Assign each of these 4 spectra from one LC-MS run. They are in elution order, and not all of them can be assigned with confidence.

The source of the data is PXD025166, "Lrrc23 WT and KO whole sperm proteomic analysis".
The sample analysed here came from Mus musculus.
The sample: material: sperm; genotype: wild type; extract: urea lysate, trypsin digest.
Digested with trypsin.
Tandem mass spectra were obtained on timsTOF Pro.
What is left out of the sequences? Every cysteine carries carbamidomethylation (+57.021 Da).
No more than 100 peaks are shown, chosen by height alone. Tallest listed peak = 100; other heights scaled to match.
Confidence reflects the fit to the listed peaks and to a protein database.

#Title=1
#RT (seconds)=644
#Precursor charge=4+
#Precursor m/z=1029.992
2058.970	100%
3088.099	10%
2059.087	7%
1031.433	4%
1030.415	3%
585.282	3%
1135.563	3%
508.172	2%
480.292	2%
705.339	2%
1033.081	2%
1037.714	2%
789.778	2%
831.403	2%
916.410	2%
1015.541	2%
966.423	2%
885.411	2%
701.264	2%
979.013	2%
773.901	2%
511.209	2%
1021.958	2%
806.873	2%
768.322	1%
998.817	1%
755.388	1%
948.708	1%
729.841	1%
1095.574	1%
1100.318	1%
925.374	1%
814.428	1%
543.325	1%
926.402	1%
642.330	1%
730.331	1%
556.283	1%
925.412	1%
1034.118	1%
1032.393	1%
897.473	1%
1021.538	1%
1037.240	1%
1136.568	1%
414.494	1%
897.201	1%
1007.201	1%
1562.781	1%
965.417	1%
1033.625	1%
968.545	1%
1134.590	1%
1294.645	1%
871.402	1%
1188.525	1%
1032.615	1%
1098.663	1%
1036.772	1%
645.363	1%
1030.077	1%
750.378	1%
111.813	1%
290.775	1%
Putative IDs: no reliable match

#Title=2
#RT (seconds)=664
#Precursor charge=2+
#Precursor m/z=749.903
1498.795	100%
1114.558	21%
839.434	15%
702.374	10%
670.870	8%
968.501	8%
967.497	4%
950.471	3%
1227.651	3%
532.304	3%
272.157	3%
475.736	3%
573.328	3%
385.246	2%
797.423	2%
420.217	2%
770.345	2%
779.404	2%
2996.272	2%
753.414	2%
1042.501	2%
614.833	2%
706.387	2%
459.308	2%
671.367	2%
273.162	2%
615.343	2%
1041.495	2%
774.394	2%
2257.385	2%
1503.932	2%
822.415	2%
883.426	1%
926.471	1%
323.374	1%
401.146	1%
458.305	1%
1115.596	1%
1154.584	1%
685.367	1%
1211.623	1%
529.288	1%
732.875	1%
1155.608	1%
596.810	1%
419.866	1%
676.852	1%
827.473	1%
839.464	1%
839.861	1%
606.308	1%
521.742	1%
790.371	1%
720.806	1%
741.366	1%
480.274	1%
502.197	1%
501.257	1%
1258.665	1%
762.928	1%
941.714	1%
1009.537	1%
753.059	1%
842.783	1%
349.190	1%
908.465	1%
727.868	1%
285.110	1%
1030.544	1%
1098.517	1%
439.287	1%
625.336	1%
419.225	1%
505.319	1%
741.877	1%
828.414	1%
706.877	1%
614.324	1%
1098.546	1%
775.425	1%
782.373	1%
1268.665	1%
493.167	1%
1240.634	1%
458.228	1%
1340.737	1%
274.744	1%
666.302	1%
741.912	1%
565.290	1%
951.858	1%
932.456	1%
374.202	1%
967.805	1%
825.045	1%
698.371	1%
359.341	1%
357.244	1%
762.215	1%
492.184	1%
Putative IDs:
1) SALLFQHEDLIGR | 99%
Fragment matches: 272.16 = b3 | 385.25 = b4 | 420.22 = y7^2 | 458.31 = y4 | 475.74 = y8-NH3^2 | 532.30 = b5 | 573.33 = y5 | 614.32 = y10^2 | 625.34 = b11-H2O^2 | 670.87 = y11^2 | 671.37 = y11^2 isotope | 702.37 = y6 | 706.39 = y12^2 | 779.40 = b7-H2O | 797.42 = b7 | 822.42 = y7-NH3 | 839.43 = y7 | 908.47 = b8-H2O | 926.47 = b8 | 950.47 = y8-NH3 | 967.50 = y8 | 1041.50 = b9 | 1042.50 = b9 isotope | 1114.56 = y9 | 1154.58 = b10 | 1227.65 = y10 | 1340.74 = y11 | 1498.80 = precursor

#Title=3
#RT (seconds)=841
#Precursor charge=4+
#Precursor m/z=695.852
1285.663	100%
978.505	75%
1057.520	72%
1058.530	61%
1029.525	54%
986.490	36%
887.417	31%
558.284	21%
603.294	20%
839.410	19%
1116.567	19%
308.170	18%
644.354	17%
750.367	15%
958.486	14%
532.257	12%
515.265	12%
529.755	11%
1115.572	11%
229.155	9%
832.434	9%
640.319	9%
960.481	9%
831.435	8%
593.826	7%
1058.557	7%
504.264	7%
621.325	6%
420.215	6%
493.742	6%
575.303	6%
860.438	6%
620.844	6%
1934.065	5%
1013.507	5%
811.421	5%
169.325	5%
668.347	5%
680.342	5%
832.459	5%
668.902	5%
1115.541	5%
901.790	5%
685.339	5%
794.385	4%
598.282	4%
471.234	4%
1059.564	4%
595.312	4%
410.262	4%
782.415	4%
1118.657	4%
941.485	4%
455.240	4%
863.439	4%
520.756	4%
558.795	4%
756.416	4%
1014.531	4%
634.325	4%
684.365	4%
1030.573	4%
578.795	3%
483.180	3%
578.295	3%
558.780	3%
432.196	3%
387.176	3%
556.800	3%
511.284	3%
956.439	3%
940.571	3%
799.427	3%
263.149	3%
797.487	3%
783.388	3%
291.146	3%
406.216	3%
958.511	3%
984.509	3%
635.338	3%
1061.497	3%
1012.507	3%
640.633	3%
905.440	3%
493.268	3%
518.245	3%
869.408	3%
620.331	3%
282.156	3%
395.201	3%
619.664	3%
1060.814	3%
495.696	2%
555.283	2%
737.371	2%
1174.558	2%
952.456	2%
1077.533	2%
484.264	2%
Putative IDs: no reliable match

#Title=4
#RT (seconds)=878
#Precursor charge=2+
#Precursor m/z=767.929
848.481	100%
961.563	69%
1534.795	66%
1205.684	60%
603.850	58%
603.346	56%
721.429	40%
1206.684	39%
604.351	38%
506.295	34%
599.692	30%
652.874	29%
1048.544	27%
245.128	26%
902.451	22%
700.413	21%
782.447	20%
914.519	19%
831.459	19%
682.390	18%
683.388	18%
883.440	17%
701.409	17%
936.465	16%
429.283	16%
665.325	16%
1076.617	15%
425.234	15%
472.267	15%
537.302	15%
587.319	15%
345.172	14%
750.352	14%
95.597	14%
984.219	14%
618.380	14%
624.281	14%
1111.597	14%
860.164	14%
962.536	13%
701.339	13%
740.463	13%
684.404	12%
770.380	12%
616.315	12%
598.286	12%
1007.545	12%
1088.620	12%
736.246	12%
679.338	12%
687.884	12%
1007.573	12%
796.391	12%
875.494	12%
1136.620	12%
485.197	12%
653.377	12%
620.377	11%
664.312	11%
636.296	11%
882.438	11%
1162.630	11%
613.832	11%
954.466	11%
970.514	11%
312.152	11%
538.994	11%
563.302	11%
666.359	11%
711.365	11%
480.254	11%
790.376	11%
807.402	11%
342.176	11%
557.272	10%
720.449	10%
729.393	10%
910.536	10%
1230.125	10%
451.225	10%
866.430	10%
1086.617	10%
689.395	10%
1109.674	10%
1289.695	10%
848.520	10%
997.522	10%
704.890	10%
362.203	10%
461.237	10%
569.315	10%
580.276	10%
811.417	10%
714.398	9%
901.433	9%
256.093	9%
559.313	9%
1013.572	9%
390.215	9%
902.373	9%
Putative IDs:
1) ETVPFIQTIYPVK | 98%
Fragment matches: 312.15 = b3-H2O | 506.30 = y4 | 587.32 = int(PFIQT) | 603.35 = y10^2 | 603.85 = y10^2 isotope | 604.35 = y10^2 2nd isotope | 652.87 = y11^2 | 653.38 = y11^2 isotope | 831.46 = y7-NH3 | 848.48 = y7 | 961.56 = y8 | 1205.68 = y10 | 1206.68 = y10 isotope